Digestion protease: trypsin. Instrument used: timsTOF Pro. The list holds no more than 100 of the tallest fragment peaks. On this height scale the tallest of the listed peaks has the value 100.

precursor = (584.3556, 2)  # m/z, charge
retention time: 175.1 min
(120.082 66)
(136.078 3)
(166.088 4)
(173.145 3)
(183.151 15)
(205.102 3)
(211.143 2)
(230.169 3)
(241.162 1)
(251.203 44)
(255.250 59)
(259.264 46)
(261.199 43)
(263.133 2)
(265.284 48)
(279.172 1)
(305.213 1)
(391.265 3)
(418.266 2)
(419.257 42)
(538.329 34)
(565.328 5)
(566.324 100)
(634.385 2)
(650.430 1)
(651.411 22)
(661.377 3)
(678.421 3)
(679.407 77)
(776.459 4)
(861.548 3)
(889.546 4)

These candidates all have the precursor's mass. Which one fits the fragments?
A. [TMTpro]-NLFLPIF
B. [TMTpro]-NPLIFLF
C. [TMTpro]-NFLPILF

Answer: C

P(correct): 99%
Peaks accounted for:
F immonium: 120.082
y1: 166.088
int. LP-CO: 183.151
int. LP: 211.143
y2: 279.172
tag ion: 305.213
a1: 391.265
b1: 419.257
a2: 538.329
b2: 566.324
a3: 651.411
b3: 679.407
b4: 776.459
a5: 861.548
b5: 889.546